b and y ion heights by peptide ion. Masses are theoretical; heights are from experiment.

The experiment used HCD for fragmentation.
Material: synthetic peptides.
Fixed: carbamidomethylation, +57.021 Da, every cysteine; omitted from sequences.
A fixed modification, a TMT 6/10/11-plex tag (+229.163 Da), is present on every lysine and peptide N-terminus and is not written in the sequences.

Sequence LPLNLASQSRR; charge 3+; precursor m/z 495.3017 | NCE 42
166.114	1	y2²⁺
175.119	52	y1
209.630	1	y3²⁺
273.659	1	y4²⁺
317.175	4	y5²⁺
331.220	1	y2
343.254	100	b1
352.694	4	y6²⁺
409.236	4	y7²⁺
418.252	3	y3
440.307	8	b2
466.257	4	y8²⁺
522.799	3	y9²⁺
546.311	2	y4
553.391	31	b3
571.325	30	y10²⁺
633.343	7	y5
667.434	40	b4
704.380	5	y6
780.518	3	b5
931.507	2	y8

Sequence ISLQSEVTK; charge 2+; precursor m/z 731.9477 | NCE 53
343.254	100	b1
376.276	27	y1
430.286	88	b2
477.323	15	y2
543.370	17	b3
576.392	4	y3
671.429	15	b4
758.461	5	b5
792.466	1	y5
887.504	2	b6

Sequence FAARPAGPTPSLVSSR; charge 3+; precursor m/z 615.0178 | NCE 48
175.119	100	y1
262.151	22	y2
281.171	6	y5²⁺
338.211	15	b4²⁺
349.183	29	y3
373.214	6	y7²⁺
377.239	70	b1
386.737	2	b5²⁺
422.256	4	b6²⁺
448.276	94	b2
450.766	28	b7²⁺
499.293	5	b8²⁺
519.313	48	b3
549.817	29	b9²⁺
561.336	17	y5
584.820	2	y12²⁺
598.343	5	b10²⁺
641.859	31	b11²⁺
648.367	22	y6
675.414	6	b4
698.401	9	b12²⁺
745.420	52	y7
834.967	2	b15²⁺
846.468	6	y8
900.525	4	b7
943.521	11	y9
1000.542	11	y10
1071.579	7	y11
1098.626	5	b9
1168.632	20	y12

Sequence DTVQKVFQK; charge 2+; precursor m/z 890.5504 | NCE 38
345.197	79	b1
376.276	100	y1
446.245	36	b2
504.334	28	y2
545.313	23	b3
565.353	19	b6²⁺
618.397	20	y6²⁺
651.403	76	y3
673.372	22	b4
702.916	24	b8²⁺
718.456	76	y8²⁺
750.471	43	y4
1030.630	54	b5
1129.698	32	b6
1276.767	27	b7
1404.825	25	b8

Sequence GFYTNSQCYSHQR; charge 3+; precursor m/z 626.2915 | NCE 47
175.119	39	y1
220.622	5	y3²⁺
287.192	40	b1
303.178	23	y2
434.260	100	b2
440.236	13	y3
527.268	29	y4
597.323	61	b3
690.332	20	y5
698.371	26	b4
812.414	17	b5
850.362	15	y6
899.446	4	b6

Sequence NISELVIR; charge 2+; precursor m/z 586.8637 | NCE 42
175.119	100	y1
288.203	13	y2
344.213	44	b1
387.271	6	y3
457.297	21	b2
500.355	26	y4
544.329	15	b3
629.398	3	y5
673.372	99	b4
716.430	16	y6
786.456	67	b5
829.514	11	y7
885.524	22	b6

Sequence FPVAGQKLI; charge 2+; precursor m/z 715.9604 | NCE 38
377.239	100	b1
474.291	5	b2
527.845	7	y8²⁺
573.360	10	b3
593.871	16	b7²⁺
602.444	10	y3
644.397	8	b4
650.413	12	b8²⁺
701.418	3	b5
730.502	4	y4
787.524	15	y5
829.477	3	b6
858.561	17	y6
957.629	5	y7
1054.682	53	y8

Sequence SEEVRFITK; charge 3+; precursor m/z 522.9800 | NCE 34
317.202	2	b1
376.276	7	y1
415.732	19	b5²⁺
446.245	8	b2
477.323	20	y2
489.266	2	b6²⁺
496.826	100	y6²⁺
545.808	1	b7²⁺
561.348	5	y7²⁺
575.287	33	b3
590.407	6	y3
596.332	1	b8²⁺
625.869	1	y8²⁺
674.356	2	b4
737.476	7	y4

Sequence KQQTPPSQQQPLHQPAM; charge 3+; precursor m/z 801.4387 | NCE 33
150.058	4	y1
221.095	17	y2
318.148	24	y3
422.276	21	b3²⁺
446.207	6	y4
472.800	58	b4²⁺
521.326	4	b5²⁺
583.266	7	y5
587.428	9	b1
613.369	19	b7²⁺
677.398	32	b8²⁺
715.487	5	b2
729.862	6	y13²⁺
741.427	43	b9²⁺
793.403	15	y7
805.457	100	b10²⁺
843.545	13	b3
853.983	6	b11²⁺
910.525	38	b12²⁺
944.593	35	b4
979.055	8	b13²⁺
1043.084	5	b14²⁺

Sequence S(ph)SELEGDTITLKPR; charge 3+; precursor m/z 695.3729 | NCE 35
175.119	23	y1
272.172	20	y2
371.760	5	y4²⁺
397.169	11	b1
422.284	8	y5²⁺
478.826	3	y6²⁺
529.350	100	y7²⁺
586.864	3	y8²⁺
613.243	10	b3
615.374	23	y9²⁺
629.430	5	y3
679.896	9	y10²⁺
726.327	8	b4
736.438	13	y11²⁺
742.514	6	y4
843.561	15	y5
855.370	6	b5
956.645	4	y6
1027.418	7	b7
1057.693	3	y7
1229.741	7	y9
1358.784	2	y10

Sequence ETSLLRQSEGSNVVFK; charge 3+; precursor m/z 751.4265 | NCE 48
359.213	78	b1
376.276	90	y1
460.260	38	b2
465.285	12	b6²⁺
523.344	65	y2
547.292	100	b3
572.830	3	b8²⁺
622.413	25	y3
637.351	6	b9²⁺
660.377	87	b4
665.862	5	b10²⁺
709.378	7	b11²⁺
721.481	3	y4
766.399	27	b12²⁺
773.461	34	b5
835.524	2	y5
929.562	6	b6
1144.652	2	b8